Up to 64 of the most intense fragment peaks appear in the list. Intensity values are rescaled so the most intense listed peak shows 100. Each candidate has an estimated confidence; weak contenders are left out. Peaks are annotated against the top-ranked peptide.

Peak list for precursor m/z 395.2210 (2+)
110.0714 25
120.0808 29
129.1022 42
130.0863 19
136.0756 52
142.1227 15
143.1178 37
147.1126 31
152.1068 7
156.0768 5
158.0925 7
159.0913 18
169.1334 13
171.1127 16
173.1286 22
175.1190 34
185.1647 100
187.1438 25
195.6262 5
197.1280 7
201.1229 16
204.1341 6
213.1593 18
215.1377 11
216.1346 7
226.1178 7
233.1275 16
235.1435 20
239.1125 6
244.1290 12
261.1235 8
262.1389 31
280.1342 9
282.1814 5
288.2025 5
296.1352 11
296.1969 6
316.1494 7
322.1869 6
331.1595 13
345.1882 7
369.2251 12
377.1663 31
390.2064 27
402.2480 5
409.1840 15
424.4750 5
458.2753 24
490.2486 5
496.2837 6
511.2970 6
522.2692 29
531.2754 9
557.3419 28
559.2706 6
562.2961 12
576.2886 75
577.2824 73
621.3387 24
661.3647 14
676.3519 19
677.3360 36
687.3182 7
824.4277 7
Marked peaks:
129.1022  y1-H2O
130.0863  y1-NH3
147.1126  y1
185.1647  a2
213.1593  b2
244.1290  y2-H2O
262.1389  y2
282.1814  b3-H2O
316.1494  internal SID
377.1663  y3
490.2486  y4
559.2706  y5-H2O
577.2824  y5
676.3519  y6
Hits:
- LVSIDS[+27.9949]K [probable]
Mods: formylation on S6 | Calculated monoisotopic mass: 788.4280 Da | Matched intensity: 33% | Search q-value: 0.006 | Precursor neutral mass: 788.427 Da

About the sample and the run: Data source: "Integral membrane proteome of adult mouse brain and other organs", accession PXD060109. Source organism: Mus musculus. Experimental condition: genotype: wild type; material: spleen; extract: integral membrane fraction (carbonate-extracted); time: adult. Proteins were subjected to digestion with trypsin.